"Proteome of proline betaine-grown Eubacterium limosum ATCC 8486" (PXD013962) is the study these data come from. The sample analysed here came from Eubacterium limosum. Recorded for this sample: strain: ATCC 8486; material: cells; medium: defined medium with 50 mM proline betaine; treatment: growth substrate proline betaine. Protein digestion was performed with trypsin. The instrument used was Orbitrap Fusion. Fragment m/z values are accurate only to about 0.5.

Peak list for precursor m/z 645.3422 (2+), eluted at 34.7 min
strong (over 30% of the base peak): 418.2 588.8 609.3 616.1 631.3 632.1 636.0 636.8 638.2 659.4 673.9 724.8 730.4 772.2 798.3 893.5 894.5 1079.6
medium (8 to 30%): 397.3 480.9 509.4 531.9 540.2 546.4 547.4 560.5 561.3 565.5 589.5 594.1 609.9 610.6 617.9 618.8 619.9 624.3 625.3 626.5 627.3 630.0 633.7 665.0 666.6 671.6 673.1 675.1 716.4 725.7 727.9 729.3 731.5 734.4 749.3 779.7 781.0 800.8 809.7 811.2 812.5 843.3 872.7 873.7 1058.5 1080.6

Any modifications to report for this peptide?
No modification to report.

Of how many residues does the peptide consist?
It has 10 residues.

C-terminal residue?
The residue is arginine (R).

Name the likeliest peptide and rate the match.
LPWYAIQWGR
Match confidence: 0.99

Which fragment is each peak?
y3 418.2, y4 546.4, y5 659.4, y6 730.4, y7 893.5, y8 1079.6, y9 2+ 588.8, b3 397.3, b5 631.3, b8 1058.5, y4 M+1 547.4, y6 M+1 731.5, y7 M+1 894.5, y8 M+1 1080.6

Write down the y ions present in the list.
y3, y4, y5, y6, y7, y8 and y9.